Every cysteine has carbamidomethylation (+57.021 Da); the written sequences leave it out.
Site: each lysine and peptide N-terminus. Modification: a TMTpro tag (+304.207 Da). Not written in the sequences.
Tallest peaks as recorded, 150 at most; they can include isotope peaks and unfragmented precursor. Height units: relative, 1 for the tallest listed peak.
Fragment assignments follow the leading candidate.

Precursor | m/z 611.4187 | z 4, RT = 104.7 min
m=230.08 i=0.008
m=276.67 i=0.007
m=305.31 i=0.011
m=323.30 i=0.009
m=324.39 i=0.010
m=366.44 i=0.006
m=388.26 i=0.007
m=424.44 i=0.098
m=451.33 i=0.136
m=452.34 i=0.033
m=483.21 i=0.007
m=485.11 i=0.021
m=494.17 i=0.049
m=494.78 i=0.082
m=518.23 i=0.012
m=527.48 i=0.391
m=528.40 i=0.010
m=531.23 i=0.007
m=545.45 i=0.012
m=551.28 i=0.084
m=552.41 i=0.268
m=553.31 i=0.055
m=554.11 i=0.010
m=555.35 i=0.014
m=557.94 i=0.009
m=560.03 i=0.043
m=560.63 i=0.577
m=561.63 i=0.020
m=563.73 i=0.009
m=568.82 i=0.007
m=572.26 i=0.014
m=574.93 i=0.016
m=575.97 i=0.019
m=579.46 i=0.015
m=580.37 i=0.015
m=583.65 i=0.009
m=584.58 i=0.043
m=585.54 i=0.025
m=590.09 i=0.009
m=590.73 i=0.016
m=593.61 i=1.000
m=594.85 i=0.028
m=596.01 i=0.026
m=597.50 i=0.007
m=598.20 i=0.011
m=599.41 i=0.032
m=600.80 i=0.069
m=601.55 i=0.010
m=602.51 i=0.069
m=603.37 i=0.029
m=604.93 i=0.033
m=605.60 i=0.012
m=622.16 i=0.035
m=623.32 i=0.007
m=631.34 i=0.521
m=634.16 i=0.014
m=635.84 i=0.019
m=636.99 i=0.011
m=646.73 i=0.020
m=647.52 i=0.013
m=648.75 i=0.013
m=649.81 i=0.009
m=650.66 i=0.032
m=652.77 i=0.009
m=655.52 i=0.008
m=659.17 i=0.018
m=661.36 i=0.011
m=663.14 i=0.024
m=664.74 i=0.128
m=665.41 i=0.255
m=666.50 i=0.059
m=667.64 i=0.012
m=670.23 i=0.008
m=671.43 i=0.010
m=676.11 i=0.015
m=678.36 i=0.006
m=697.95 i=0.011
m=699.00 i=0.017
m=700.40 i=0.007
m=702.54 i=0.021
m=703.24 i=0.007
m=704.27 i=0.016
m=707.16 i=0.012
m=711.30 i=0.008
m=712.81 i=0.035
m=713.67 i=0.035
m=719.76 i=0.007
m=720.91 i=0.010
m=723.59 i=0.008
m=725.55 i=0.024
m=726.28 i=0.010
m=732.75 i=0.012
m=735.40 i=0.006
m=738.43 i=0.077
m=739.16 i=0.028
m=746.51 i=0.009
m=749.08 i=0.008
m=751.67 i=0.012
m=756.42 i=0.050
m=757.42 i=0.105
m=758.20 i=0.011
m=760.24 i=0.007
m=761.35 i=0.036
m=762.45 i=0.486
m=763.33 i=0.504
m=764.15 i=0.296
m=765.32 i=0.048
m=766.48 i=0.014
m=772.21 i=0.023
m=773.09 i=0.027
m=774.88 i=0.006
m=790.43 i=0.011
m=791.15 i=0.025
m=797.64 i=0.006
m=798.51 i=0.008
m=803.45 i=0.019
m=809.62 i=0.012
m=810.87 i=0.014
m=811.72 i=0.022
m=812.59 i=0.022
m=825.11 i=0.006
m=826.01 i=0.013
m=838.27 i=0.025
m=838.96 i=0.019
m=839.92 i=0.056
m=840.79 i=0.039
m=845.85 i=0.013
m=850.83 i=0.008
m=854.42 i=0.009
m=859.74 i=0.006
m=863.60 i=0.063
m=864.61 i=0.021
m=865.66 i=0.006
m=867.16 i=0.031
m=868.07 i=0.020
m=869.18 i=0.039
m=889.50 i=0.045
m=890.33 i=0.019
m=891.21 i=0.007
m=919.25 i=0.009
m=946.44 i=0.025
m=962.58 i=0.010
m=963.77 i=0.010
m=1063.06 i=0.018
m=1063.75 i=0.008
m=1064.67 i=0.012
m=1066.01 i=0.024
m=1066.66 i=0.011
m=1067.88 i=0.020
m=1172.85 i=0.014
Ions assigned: y(1) = 451.33, y(2) = 552.41, y(3) = 665.41, y(5) = 863.60, b(5)(3+) = 494.78, b(6)(3+) = 527.48, b(7)(3+) = 560.63, b(8)(3+) = 593.61, b(9)(3+) = 631.34, b(10)(3+) = 664.74, y(1) 13C = 452.34, y(2) 13C = 553.31, y(3) 13C = 666.50, y(5) 13C = 864.61
Suggested sequence: TKKPIVVVLTK (0.98)
Mods: only the fixed ones
Molecular formula: C90[13C]28H208N18[15N]8O26
Calculated mass: 2441.6455 Da
Explained intensity: 48%
Cleavages seen: 6 of 10
Protein: Rho GTPase-activating protein 35 (ARHGAP35, Q9NRY4)
Measured neutral mass: 2441.646 Da
Order taken from the database: T1-I5

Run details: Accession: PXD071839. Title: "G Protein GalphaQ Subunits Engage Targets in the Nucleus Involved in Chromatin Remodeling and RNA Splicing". This one is from Homo sapiens. Proximity labeling screen to identify signaling partners of the G protein alpha subunit Galphaq in HEK293A cells using TurboID fused to wild-type or constitutively active (Q209L) Galphaq, with a plasma membrane-targeted TurboID-CaaX as a non-specific control, each in triplicate. Biotinylated proteins were captured by streptavidin and quantified by TMT10plex multiplexed LC-MS/MS. Enzyme used for proteolysis: trypsin. Mass spectrometer Orbitrap Fusion, fragmentation CID. Fragments were measured at unit resolution, so match them within 0.5 m/z.